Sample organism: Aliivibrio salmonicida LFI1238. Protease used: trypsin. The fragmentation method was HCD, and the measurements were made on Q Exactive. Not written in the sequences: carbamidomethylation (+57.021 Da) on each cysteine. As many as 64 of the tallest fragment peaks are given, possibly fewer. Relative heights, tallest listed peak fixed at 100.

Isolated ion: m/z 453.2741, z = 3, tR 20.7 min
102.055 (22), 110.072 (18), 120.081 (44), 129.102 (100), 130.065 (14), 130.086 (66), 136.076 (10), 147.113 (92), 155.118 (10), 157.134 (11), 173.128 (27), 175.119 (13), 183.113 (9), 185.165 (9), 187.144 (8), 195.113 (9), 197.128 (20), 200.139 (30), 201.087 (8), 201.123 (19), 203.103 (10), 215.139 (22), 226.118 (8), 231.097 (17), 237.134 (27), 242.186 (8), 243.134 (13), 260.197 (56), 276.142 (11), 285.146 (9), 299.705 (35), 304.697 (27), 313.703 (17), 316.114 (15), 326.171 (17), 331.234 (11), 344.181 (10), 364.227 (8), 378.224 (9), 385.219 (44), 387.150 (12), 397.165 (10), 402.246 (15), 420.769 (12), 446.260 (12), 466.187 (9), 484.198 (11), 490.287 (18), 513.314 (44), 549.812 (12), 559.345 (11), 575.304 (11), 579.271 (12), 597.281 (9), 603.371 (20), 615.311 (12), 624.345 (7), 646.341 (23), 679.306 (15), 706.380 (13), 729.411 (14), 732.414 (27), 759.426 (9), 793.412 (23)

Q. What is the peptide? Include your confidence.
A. RLDKIELTEIK - confident, 99%

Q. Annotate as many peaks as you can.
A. {"y1-H2O": 129.10, "y1": 147.11, "y1-NH3": 130.09, "y2": 260.20, "b4": 513.31, "b3": 385.22, "b5-H2O++": 304.70, "y6": 732.41, "y4-NH3++": 237.13, "imm E": 102.06, "y5": 603.37, "y4": 490.29, "b5++": 313.70, "internal-ELT-H2O": 326.17, "b9++": 549.81, "internal-ELT": 344.18, "b6++": 378.22, "y2-H2O": 242.19}
Another precursor seems to contribute: VHCSILAEDAIK, charge 3, m/z 452.57; its peaks: y3 331.23, b3 397.17, y4 446.26, b4 484.20, y5 575.30, b5 597.28, y6 646.34, y7 759.43